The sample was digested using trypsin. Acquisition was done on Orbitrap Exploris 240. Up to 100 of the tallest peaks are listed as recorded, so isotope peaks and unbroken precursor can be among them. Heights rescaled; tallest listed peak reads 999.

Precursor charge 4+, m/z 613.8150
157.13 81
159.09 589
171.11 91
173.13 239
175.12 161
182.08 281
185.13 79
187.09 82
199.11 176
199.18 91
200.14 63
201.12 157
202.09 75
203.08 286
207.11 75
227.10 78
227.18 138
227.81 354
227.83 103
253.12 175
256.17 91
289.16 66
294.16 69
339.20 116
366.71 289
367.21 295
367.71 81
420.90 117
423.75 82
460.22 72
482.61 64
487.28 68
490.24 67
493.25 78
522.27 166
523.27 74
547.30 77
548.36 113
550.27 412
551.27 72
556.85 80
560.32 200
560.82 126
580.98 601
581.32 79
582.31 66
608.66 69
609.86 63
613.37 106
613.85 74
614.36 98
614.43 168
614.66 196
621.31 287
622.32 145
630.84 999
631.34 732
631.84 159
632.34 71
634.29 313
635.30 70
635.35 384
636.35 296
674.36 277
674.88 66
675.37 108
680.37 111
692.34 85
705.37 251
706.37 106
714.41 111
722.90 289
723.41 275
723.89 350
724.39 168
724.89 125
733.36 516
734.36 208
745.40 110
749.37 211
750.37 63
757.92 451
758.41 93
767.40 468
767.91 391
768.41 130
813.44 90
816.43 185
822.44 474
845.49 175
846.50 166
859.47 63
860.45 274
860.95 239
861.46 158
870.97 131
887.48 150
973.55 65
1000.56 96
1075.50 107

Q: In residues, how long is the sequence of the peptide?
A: Peptide length = 22 residues.

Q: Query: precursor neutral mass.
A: 2451.231 Da, from (m/z − 1.00728) × 4.

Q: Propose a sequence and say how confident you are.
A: RAFDSGVWSSVPASERGDFLLR
Match confidence: very high

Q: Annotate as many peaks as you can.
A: {"159.09": "immonium W", "175.12": "y1", "420.90": "y11+++", "460.22": "b8++", "490.24": "b4", "548.36": "y4", "582.31": "y10++", "630.84": "y11++", "631.34": "y11++ isotope", "631.84": "y11++ 2nd isotope", "632.34": "y11++ 3rd isotope", "634.29": "b6", "635.30": "b6 isotope", "680.37": "y12++", "705.37": "a7", "706.37": "a7 isotope", "723.89": "y13++", "724.39": "y13++ isotope", "724.89": "y13++ 2nd isotope", "733.36": "b7", "734.36": "b7 isotope", "767.40": "y14++", "767.91": "y14++ isotope", "768.41": "y14++ 2nd isotope", "859.47": "y7-NH3", "860.45": "y15++", "860.95": "y15++ isotope", "1075.50": "b10-H2O"}

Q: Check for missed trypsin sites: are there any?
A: The enzyme failed to cut after R1 and R16, giving a count of 2.